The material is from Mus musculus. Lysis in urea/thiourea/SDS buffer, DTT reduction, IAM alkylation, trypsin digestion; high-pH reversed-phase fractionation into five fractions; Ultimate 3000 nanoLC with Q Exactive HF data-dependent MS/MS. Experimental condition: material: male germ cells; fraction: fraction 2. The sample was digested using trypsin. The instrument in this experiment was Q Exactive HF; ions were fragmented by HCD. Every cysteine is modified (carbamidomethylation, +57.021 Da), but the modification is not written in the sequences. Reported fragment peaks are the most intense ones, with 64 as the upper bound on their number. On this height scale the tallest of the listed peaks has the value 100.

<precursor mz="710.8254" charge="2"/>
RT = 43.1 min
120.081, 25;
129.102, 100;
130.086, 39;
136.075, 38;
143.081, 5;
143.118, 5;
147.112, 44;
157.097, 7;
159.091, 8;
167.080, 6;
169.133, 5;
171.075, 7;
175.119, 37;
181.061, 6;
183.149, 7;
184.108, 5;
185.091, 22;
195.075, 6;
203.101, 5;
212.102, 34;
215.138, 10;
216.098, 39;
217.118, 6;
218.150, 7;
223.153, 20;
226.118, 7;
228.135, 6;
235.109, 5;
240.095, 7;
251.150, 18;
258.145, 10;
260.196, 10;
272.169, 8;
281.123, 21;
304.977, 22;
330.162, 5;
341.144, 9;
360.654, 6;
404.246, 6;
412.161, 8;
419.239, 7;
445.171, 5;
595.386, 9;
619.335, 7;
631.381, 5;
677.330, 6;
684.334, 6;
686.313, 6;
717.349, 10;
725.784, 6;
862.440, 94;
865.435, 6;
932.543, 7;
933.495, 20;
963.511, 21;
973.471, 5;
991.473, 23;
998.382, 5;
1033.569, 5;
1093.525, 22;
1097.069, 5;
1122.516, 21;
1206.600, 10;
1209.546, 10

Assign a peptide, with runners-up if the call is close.
NPSMEPSASTPFR
Confidence: 0.99

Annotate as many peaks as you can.
imm(F) (120.081), y_1 (175.119), a_2 (184.108), b_2-NH3 (195.075), b_2 (212.102), b_3-H2O (281.123), b_4-H2O (412.161), y_3 (419.239), int(PSME) (445.171), y_8 (862.440), y_9-H2O (973.471), y_9 (991.473), y_10 (1122.516), y_11 (1209.546)

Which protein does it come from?
Disabled homolog 2-interacting protein (Dab2ip, Q3UHC7), residues 62 to 74.

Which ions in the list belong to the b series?
b2.